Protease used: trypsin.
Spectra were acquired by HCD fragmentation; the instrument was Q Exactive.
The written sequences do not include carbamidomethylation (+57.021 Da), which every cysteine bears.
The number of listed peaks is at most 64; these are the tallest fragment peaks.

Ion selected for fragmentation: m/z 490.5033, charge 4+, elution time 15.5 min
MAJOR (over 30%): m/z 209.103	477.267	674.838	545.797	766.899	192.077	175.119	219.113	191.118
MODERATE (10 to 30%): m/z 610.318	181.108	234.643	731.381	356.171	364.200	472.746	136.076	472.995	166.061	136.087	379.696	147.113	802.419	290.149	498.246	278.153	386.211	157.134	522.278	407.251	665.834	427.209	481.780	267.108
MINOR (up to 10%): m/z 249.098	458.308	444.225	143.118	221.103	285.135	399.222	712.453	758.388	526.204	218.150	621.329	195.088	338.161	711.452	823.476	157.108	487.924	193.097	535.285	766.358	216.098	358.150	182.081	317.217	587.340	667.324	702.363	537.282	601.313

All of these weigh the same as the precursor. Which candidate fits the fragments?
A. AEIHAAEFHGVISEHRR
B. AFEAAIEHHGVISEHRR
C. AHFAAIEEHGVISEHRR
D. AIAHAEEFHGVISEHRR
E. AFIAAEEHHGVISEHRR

C.

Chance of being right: 99%
Peak labels: b2 = 209.103 | y8++ = 477.267 | y11++ = 674.838 | y9++ = 545.797 | y13++ = 766.899 | y1 = 175.119 | internal-FA = 219.113 | internal-FA-CO = 191.118 | y10++ = 610.318 | a2 = 181.108 | y3++ = 234.643 | y12++ = 731.381 | b3 = 356.171 | y9+++ = 364.200 | y16++++ = 472.746 | y16++++ M+1 = 472.995 | y14++ = 802.419 | internal-FAA = 290.149 | b5 = 498.246 | y11-H2O++ = 665.834 | b4 = 427.209 | internal-EH = 267.108 | internal-EH-H2O = 249.098 | internal-HF = 285.135 | y6++ = 399.222 | y13-NH3++ = 758.388 | internal-HG = 195.088 | b3-H2O = 338.161 | y1-H2O = 157.108 | y12+++ = 487.924 | y14+++ = 535.285 | y5-NH3 = 667.324 | y9-NH3++ = 537.282 | y10-H2O++ = 601.313